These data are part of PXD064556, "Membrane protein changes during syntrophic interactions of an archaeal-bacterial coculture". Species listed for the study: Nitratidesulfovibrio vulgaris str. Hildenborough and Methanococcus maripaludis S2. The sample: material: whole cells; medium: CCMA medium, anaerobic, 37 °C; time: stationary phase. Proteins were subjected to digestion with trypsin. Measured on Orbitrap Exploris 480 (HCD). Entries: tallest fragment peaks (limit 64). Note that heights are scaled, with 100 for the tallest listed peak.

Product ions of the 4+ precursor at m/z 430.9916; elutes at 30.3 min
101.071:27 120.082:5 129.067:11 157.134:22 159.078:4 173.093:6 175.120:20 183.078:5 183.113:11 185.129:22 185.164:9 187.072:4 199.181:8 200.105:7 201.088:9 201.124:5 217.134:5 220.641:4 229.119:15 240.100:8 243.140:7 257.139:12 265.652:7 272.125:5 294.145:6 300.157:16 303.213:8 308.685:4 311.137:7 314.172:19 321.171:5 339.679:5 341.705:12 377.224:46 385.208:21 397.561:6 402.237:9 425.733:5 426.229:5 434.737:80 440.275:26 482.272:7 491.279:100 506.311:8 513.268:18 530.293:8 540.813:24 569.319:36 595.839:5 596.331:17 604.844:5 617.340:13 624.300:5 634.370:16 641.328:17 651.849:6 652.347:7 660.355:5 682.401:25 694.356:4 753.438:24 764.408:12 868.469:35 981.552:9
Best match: LAEAQQVLDALEHKR (confidence 0.99)
Matched intensity: 78% | Cleavages seen: 13 of 14 | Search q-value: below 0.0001 | Protein's organism: Nitratidesulfovibrio vulgaris | Neutral mass: 1719.937 Da
Assignments:
101.07	Q immonium
157.13	a(2)
159.08	int DA-CO
173.09	int AE-CO
175.12	y(1)
183.08	int AE-H2O
185.13	b(2)
187.07	int DA
200.11	int AQ
201.09	int AE
201.12	int LD-CO
220.64	y(3)^2
229.12	int LD
272.13	int AEA
300.16	int LDA
303.21	y(2)
314.17	b(3)
341.71	y(5)^2
377.22	y(6)^2
385.21	b(4)
425.73	y(7)-H2O^2
434.74	y(7)^2
440.28	y(3)
482.27	y(8)-H2O^2
491.28	y(8)^2
513.27	b(5)
540.81	y(9)^2
569.32	y(4)
595.84	y(10)-H2O^2
596.33	y(10)-NH3^2
604.84	y(10)^2
624.30	b(6)-NH3
641.33	b(6)
660.36	y(11)-NH3^2
682.40	y(5)
753.44	y(6)
868.47	y(7)
981.55	y(8)